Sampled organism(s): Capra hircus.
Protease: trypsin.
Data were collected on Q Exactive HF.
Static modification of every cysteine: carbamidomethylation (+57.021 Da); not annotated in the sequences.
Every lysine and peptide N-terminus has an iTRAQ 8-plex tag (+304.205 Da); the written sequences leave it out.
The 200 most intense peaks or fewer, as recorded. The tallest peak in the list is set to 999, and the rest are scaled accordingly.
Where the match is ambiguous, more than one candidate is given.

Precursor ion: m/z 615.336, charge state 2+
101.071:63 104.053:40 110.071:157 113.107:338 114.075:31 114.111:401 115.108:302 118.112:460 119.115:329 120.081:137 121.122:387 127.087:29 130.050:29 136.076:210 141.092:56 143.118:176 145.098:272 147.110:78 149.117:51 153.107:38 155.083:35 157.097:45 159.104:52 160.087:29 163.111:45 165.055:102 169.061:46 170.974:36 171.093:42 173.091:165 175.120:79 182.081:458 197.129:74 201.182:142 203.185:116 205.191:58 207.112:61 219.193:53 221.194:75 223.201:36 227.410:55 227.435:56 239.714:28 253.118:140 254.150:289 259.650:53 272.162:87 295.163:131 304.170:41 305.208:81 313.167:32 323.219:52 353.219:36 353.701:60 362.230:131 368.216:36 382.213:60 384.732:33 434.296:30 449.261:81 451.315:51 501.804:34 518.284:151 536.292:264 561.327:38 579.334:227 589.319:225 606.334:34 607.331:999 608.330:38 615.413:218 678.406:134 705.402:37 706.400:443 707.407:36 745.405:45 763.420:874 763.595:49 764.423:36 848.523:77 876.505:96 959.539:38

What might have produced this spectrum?
- GSSAVGLTAY 99%

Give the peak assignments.
182.08 y1 | 253.12 y2 | 362.23 b1 | 449.26 b2 | 536.29 b3 | 607.33 b4 | 706.40 b5 | 763.42 b6 | 876.51 b7 | 518.28 b3-H2O | 589.32 b4-H2O | 745.41 b6-H2O | 959.54 b8-H2O | 579.33 a4 | 678.41 a5 | 606.33 p-H2O^2+ | 145.10 TA-CO internal | 157.10 VG internal | 173.09 TA internal | 136.08 immonium Y | 305.21 tag ion | 113.11 reporter | 114.11 reporter | 115.11 reporter | 118.11 reporter | 119.12 reporter | 121.12 reporter | 608.33 b4 iso1 | 707.41 b5 iso1 | 764.42 b6 iso1